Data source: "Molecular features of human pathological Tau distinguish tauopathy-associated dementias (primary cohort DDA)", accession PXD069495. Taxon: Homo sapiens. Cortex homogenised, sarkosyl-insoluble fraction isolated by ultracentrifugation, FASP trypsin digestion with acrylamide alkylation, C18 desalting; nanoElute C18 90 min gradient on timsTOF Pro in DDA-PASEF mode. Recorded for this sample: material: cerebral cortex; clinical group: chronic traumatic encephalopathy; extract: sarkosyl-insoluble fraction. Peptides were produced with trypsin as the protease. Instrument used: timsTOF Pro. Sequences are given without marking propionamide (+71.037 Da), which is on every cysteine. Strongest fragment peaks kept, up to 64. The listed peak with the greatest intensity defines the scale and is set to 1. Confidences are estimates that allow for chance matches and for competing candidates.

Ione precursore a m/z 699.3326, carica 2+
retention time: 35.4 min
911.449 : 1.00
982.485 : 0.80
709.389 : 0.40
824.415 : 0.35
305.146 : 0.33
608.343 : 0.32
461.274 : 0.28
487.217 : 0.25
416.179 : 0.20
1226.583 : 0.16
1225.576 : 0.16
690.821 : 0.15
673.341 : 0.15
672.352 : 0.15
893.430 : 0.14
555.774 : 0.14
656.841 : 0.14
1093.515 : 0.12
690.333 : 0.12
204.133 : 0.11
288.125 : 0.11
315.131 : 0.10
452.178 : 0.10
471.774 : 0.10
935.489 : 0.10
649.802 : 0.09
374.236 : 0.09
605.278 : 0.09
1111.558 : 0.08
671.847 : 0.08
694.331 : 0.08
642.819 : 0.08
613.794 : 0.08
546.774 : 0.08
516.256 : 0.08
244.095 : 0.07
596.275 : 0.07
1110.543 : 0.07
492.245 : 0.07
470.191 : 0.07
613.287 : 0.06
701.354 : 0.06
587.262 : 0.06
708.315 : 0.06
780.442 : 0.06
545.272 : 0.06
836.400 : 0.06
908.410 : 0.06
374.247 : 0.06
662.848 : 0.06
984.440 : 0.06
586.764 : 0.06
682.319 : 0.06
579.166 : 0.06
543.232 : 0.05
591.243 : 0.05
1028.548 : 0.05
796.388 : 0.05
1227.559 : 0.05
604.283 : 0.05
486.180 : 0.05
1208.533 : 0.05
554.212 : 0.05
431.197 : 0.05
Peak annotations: 204.133: y2 | 374.236: y4 | 461.274: y5 | 608.343: y6 | 709.389: y7 | 824.415: y8 | 911.449: y9 | 982.485: y10 | 1110.543: y11 | 555.774: y11 2+ | 1225.576: y12 | 613.287: y12 2+ | 288.125: b3 | 416.179: b4 | 487.217: b5 | 893.430: y9-H2O | 1093.515: y11-NH3 | 546.774: y11-H2O 2+ | 1208.533: y12-NH3 | 604.283: y12-H2O 2+ | 470.191: b5-NH3 | 690.333: precursor-H2O 2+ | 690.821: precursor-NH3 2+ | 244.095: internal N[Deamidated]Q | 315.131: internal AN[Deamidated]Q | 613.794: y12 2+ 13C | 1226.583: y12 13C
Candidates:
* TAN[Deamidated]QASDTFSGIGK (firm, 99%)
Modifications: deamidation on N3
Monoisotopic mass: 1396.6470 Da
Precursor mass error: +2.6 ppm
Bonds covered: 10 of 13
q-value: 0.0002
Source protein: Adipogenesis regulatory factor (ADIRF, Q15847)
Residues: 57-70